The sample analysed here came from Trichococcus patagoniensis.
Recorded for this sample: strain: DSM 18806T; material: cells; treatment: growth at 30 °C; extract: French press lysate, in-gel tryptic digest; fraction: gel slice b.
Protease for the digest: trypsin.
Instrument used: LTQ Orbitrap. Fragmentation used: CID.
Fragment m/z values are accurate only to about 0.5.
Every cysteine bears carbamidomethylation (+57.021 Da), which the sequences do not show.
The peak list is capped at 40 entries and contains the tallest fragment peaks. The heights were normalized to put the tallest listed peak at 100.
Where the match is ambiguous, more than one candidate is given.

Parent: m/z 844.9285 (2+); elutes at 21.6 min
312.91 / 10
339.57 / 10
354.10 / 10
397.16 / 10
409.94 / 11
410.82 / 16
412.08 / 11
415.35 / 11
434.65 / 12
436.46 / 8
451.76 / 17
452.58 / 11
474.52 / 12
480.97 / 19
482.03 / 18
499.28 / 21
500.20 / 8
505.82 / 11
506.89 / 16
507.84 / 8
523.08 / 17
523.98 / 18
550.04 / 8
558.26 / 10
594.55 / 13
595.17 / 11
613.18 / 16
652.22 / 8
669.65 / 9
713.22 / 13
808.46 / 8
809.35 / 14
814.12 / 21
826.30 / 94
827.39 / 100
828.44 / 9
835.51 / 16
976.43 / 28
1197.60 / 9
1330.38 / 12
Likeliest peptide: GLVQTDVTTGGSVDSPR
Confidence: 0.90
Alternatives: none close
Precursor mass error: +2.8 ppm
Intensity explained: 13%
Source protein: 6-phospho-beta-glucosidase (C8U37_11658, A0A2T5IFV2)
Protein positions: 28-44
Precursor neutral mass: 1687.842 Da
Fragment matches: 976.43 y10, 499.28 b5, 713.22 b7, 1330.38 b14, 1197.60 b13-H2O, 500.20 b5 13C